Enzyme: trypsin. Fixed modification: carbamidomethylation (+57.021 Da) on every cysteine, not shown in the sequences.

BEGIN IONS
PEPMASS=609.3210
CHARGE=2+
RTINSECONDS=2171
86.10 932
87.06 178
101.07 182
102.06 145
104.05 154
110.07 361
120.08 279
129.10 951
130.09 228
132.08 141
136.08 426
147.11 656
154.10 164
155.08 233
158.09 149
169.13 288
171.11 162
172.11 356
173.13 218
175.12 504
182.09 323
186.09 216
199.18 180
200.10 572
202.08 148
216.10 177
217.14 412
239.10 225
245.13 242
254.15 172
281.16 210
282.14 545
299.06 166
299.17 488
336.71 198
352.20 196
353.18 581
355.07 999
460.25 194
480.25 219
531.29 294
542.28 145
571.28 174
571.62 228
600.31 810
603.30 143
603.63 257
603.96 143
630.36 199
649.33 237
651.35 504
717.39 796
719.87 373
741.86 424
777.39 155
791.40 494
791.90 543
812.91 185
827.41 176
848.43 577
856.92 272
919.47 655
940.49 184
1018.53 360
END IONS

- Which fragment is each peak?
  147.11 is y1, 460.25 is y4, 531.29 is y5, 630.36 is y6, 717.39 is y7, 848.43 is y8, 919.47 is y9, 1018.53 is y10, 200.10 is b2, 299.17 is b3, 129.10 is y1-H2O, 130.09 is y1-NH3, 182.09 is b2-H2O, 281.16 is b3-H2O, 282.14 is b3-NH3, 352.20 is b4-H2O, 353.18 is b4-NH3, 101.07 is a1, 172.11 is a2, 600.31 is precursor-H2O(2+), 87.06 is imm(N), 104.05 is imm(M)

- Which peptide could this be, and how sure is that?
  QAVAMSVANQAK (0.99)

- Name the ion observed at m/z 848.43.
  The peak at m/z 848.43 is assigned to y8, which represents the last 8 residues (MSVANQAK), charge 1+.

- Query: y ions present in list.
  y1, y4, y5, y6, y7, y8, y9 and y10.

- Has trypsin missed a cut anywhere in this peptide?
  No, none.